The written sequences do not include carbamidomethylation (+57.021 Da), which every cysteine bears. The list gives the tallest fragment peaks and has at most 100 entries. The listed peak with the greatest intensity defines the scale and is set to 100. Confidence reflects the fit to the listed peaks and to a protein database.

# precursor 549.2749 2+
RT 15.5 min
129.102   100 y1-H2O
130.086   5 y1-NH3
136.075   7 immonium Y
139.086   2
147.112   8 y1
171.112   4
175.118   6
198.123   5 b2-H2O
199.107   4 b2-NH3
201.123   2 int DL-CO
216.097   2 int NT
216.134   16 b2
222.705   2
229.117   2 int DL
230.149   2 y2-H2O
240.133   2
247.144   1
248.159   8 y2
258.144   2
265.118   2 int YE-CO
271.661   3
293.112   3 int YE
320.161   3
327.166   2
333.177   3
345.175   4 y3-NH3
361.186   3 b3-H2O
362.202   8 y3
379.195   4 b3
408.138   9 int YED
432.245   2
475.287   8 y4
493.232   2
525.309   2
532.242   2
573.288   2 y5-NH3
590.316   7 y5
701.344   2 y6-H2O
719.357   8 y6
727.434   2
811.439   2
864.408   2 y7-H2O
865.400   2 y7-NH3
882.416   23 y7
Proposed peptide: SKYEDLNTK (99%)
Modified residues: none | Calculated monoisotopic mass: 1096.5401 Da | Intensity explained: 86% | Cleavages seen: 7 of 8 | Protein match: Transforming acidic coiled-coil-containing protein 3 (Tacc3, Q9JJ11) | Protein positions: 450-458 | Protein's organism: Mus musculus | Precursor neutral mass: 1096.535 Da | Stretches of unproven order: S1-K2

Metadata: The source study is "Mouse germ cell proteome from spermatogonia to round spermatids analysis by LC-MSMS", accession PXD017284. Source organism: Mus musculus. Sample conditions: material: male germ cells; fraction: fraction 1. The enzyme used for digestion was trypsin. Note that the data were acquired on Q Exactive HF with HCD fragmentation.